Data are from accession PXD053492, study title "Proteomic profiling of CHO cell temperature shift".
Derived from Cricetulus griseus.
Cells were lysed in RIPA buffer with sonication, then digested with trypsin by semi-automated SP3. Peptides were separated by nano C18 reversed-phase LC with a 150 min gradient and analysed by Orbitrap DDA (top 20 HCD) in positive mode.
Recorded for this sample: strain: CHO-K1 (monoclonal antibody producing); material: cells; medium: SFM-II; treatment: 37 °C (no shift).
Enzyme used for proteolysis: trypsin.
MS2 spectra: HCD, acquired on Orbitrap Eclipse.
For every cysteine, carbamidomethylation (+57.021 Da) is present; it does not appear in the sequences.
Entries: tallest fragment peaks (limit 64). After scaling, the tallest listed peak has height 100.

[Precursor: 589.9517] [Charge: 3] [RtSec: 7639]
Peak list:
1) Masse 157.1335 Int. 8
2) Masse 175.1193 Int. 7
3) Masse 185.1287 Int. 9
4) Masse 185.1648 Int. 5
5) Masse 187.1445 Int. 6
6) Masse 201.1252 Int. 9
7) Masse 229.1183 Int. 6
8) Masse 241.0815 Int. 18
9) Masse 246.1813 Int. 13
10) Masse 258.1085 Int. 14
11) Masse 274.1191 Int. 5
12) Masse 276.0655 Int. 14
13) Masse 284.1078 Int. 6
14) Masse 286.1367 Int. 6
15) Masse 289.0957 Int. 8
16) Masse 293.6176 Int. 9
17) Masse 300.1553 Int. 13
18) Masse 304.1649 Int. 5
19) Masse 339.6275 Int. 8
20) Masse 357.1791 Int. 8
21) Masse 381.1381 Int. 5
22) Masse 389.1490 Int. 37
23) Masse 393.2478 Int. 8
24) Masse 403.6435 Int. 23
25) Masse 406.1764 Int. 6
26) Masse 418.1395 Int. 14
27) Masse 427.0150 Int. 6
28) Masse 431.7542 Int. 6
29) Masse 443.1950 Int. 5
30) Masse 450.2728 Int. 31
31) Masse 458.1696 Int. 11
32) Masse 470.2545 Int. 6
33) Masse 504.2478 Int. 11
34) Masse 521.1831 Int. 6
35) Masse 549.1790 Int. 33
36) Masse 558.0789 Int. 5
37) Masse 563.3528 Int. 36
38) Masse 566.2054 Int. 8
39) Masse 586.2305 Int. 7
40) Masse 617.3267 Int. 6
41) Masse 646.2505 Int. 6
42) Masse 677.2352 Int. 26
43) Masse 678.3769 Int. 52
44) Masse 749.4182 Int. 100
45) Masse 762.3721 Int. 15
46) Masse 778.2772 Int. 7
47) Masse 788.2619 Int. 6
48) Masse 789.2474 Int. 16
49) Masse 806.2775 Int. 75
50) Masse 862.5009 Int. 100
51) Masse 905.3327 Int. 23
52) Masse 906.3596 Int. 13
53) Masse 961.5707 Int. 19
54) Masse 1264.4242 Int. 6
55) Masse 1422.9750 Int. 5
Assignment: no peptide assigned
Measured neutral mass: 1766.833 Da